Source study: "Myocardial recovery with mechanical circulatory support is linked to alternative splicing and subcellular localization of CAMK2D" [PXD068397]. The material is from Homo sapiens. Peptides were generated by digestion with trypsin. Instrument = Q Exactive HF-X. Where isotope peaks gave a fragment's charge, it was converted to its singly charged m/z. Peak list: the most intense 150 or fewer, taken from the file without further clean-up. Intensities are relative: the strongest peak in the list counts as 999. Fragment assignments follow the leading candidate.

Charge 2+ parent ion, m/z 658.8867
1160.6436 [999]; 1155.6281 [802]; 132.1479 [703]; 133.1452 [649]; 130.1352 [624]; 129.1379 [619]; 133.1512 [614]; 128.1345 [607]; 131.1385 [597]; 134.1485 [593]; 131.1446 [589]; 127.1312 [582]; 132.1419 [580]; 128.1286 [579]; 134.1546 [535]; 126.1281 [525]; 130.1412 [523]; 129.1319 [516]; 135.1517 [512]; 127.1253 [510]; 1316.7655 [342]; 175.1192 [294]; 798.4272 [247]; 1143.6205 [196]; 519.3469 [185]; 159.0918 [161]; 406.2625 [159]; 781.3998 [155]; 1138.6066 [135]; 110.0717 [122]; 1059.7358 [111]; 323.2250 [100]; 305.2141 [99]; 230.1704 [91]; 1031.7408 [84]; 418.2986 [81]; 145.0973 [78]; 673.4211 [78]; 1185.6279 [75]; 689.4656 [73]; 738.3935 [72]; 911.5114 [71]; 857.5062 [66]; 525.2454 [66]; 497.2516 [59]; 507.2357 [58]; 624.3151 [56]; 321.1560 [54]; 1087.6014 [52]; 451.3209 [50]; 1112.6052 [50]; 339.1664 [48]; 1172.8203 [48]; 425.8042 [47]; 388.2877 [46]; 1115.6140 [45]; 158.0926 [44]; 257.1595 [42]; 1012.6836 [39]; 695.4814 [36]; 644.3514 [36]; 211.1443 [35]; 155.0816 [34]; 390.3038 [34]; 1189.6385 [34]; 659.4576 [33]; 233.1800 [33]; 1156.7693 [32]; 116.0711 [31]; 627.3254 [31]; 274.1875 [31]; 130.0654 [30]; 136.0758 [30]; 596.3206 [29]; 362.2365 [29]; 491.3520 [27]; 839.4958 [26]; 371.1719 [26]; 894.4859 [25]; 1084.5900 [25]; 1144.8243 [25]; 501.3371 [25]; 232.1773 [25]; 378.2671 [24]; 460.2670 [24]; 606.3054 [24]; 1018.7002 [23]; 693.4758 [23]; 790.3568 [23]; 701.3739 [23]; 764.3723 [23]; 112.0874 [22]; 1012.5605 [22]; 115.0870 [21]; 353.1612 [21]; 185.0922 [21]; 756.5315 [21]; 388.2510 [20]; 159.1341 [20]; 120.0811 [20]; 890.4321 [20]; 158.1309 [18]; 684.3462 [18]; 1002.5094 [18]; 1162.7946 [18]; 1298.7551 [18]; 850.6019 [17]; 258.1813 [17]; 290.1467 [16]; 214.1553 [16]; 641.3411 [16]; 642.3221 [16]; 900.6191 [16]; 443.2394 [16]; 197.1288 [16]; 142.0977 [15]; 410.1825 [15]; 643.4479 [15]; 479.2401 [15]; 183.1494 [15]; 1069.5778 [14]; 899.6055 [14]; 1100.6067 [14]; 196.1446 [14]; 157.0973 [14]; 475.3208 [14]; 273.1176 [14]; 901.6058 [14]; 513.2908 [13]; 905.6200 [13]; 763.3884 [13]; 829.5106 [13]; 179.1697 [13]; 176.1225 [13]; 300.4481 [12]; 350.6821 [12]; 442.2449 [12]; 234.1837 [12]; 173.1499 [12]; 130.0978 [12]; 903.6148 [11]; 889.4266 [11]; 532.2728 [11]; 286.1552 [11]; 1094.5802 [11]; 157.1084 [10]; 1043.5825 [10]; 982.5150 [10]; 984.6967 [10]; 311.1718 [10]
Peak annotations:
175.1192	y1+ +R
274.1875	y2+ +V
460.2670	y3+ +W
644.3514	y5+ +PS
701.3739	y6+ +G
798.4272	y7+ +P
911.5114	y8+ +L
406.2625	b1+ +(+304.21)-T
519.3469	b2+ +L
673.4211	b4+ +PG
857.5062	b6+ +PS
1043.5825	b7+ +W
157.1084	y1-H2O+
158.0926	y1-NH3+
257.1595	y2-NH3+
443.2394	y3-NH3+
627.3254	y5-NH3+
684.3462	y6-NH3+
781.3998	y7-NH3+
894.4859	y8-NH3+
501.3371	b2-H2O+
839.4958	b6-H2O+
378.2671	a1+
491.3520	a2+
829.5106	a6+
1316.7655	precursor+
339.1664	int PGPS
353.1612	int PSW-H2O
371.1719	int PSW
525.2454	int PGPSW
624.3151	int PGPSWV
112.0874	imm. R-NH3
159.0918	imm. W
305.2141	intact tag
126.1281	reporter ion
127.1253	reporter ion
127.1312	reporter ion
128.1286	reporter ion
128.1345	reporter ion
129.1319	reporter ion
129.1379	reporter ion
130.1352	reporter ion
130.1412	reporter ion
131.1385	reporter ion
131.1446	reporter ion
132.1419	reporter ion
132.1479	reporter ion
133.1452	reporter ion
133.1512	reporter ion
134.1485	reporter ion
134.1546	reporter ion
135.1517	reporter ion
176.1225	y1+ 13C
Candidates:
  (+304.21)-TLPGPSWVR, probability 99%
PTMs: a TMTpro tag on the N-terminus | Mass error: +1.2 ppm | Protein: Alpha-ketoglutarate-dependent dioxygenase alkB homolog 7, mitochondrial (ALKBH7, Q9BT30) | Position in protein: 11-19 | Taxon: Homo sapiens | Order not shown by the fragments: P5-S6